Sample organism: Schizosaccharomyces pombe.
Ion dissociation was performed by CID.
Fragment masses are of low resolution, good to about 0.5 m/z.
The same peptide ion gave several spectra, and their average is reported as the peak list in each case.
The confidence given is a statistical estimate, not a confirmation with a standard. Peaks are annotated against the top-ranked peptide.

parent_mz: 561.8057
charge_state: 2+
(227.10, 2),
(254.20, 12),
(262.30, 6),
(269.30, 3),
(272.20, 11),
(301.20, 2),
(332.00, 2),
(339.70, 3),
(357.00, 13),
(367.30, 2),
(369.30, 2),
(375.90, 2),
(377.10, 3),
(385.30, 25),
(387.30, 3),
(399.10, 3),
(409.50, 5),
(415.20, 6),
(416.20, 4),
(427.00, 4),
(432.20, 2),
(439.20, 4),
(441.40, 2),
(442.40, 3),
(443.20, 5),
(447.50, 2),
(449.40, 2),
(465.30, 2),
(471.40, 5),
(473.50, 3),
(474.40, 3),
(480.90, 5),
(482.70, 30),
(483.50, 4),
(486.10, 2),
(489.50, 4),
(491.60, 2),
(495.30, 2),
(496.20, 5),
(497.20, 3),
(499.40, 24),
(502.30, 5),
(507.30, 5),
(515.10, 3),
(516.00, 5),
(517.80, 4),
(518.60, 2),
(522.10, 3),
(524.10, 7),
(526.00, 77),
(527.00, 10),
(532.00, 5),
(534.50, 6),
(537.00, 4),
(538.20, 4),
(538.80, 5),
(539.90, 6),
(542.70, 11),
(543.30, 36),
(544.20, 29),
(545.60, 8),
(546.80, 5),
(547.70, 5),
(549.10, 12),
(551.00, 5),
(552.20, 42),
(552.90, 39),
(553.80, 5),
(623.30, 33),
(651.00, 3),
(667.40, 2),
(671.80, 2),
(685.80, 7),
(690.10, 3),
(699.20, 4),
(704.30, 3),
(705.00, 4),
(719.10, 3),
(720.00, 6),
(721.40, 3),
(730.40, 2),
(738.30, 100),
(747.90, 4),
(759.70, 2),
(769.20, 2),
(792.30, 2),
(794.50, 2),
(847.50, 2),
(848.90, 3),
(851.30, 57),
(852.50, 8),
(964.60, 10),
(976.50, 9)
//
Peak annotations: y(2) +DK 262.30, y(5) +FTI 623.30, y(6) +D 738.30, y(7) +I 851.30, y(8) +L 964.60, y(8)²⁺ 482.70, b(3) +ASL 272.20, b(4) +I 385.30, b(9) 976.50, y(6)-NH3 721.40, b(3)-H2O 254.20, b(4)-H2O 367.30, b(7)-H2O 730.40, prec-H2O²⁺ 552.90
Rank 1: ASLIDFTIDK 99%
Calculated monoisotopic mass: 1121.5968 Da
Matched intensity: 40%
Cleavages seen: 6 of 9
Species: Schizosaccharomyces pombe
Order not shown by the fragments: A1-S2, F6-I8